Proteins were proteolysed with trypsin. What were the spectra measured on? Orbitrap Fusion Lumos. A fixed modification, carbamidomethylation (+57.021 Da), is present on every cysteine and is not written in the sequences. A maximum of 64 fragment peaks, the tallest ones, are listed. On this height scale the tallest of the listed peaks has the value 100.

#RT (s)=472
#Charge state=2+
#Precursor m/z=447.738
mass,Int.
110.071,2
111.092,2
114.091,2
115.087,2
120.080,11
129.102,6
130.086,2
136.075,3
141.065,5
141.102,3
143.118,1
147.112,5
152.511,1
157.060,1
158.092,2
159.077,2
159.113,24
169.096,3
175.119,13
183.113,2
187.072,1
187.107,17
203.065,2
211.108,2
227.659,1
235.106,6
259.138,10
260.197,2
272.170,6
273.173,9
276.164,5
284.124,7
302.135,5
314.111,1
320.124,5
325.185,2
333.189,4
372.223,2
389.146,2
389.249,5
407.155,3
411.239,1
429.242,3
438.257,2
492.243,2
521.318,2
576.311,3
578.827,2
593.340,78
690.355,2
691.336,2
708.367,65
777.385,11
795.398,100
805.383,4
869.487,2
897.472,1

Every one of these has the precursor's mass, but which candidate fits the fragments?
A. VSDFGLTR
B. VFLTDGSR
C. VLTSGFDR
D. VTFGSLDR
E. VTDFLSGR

Pick A, VSDFGLTR.

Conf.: confident, 99%
Peak assignments:
  120.080 immonium F
  158.092 y1-NH3
  159.113 a2
  169.096 b2-H2O
  175.119 y1
  187.107 b2
  203.065 internal-SD
  259.138 y2-NH3
  276.164 y2
  284.124 b3-H2O
  302.135 b3
  320.124 internal-DFG
  372.223 y3-NH3
  389.249 y3
  407.155 internal-SDFG
  429.242 y4-NH3
  576.311 y5-NH3
  593.340 y5
  690.355 y6-H2O
  691.336 y6-NH3
  708.367 y6
  777.385 y7-H2O
  795.398 y7